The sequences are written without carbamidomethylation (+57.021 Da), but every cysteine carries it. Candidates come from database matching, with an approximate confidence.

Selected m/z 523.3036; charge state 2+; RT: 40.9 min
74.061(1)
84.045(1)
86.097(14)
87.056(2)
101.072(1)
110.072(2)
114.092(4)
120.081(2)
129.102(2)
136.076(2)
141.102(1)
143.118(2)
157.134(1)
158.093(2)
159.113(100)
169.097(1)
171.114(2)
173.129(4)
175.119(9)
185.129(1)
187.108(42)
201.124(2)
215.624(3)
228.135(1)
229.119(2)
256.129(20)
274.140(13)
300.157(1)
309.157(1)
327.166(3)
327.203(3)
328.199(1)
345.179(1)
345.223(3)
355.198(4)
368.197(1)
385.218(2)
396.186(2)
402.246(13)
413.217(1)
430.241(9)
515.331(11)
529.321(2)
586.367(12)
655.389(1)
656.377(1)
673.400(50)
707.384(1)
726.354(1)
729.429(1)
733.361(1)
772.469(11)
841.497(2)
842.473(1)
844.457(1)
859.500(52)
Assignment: SVSVSALGGLR, 99%
Molecular formula: C44H80N14O15 | Calculated mass: 1044.5928 Da | Mass error: -0.1 ppm | From protein: Sugar ABC transporter (Sugar-binding lipoprotein) (Maltodextrin-binding protein) (FRAAL3765, Q0RJA4) | Protein positions: 359-369 | Taxon: Frankia alni
Assignments: 175.119 -> y1; 345.223 -> y3; 402.246 -> y4; 515.331 -> y5; 586.367 -> y6; 673.400 -> y7; 772.469 -> y8; 859.500 -> y9; 187.108 -> b2; 274.140 -> b3; 158.093 -> y1-NH3; 328.199 -> y3-NH3; 385.218 -> y4-NH3; 655.389 -> y7-H2O; 656.377 -> y7-NH3; 841.497 -> y9-H2O; 842.473 -> y9-NH3; 169.097 -> b2-H2O; 256.129 -> b3-H2O; 355.198 -> b4-H2O; 159.113 -> a2; 143.118 -> internal LG-CO; 157.134 -> internal AL-CO; 171.114 -> internal LG; 185.129 -> internal AL; 228.135 -> internal LGG; 345.179 -> internal SVSA; 86.097 -> imm L/I

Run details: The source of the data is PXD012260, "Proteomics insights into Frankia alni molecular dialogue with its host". Material from Frankia alni ACN14a was analysed. The sample: strain: ACN14a. Proteins were digested with trypsin. Acquisition instrument: Q Exactive.